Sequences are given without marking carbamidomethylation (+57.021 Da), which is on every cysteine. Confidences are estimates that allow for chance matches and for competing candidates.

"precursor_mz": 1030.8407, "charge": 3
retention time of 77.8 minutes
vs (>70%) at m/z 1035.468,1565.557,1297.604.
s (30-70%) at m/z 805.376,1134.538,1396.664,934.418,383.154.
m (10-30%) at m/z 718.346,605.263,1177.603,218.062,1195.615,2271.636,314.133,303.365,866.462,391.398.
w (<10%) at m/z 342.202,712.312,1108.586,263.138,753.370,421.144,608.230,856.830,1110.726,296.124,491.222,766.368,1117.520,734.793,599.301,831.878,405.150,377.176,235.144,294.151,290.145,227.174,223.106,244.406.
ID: LIDAPENIELSPSESVVYVTESINNSDR
Probability: 99%
PTMs: none; Elemental formula: C132H212N34O51; Mass error: -1.2 ppm; Backbone bonds with an ion: 17 of 27; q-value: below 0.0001; Residues whose order the peaks leave open: A4-N7, E9-L10, P12-V16, D27-R28
Fragment ions:
227.174: b2
235.144: int(VY-CO)
263.138: int(VY)
290.145: y2
296.124: int(PSE-H2O)
314.133: int(PSE)
342.202: b3
377.176: y3
491.222: y4
599.301: int(PSESVV)
605.263: y5
718.346: y6
753.370: b7
805.376: y7
866.462: b8
934.418: y8
1035.468: y9
1108.586: b10
1117.520: y10-NH3
1134.538: y10
1177.603: b11-H2O
1195.615: b11
1297.604: y11
1396.664: y12

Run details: The analysed material came from Schistosoma mansoni. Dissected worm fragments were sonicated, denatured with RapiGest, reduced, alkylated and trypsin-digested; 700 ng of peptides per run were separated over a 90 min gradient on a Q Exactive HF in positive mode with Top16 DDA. The sample: material: esophageal fragment of adult worm; time: adult, 45 days after mouse infection. Peptides were generated by digestion with trypsin. Acquired on Q Exactive HF.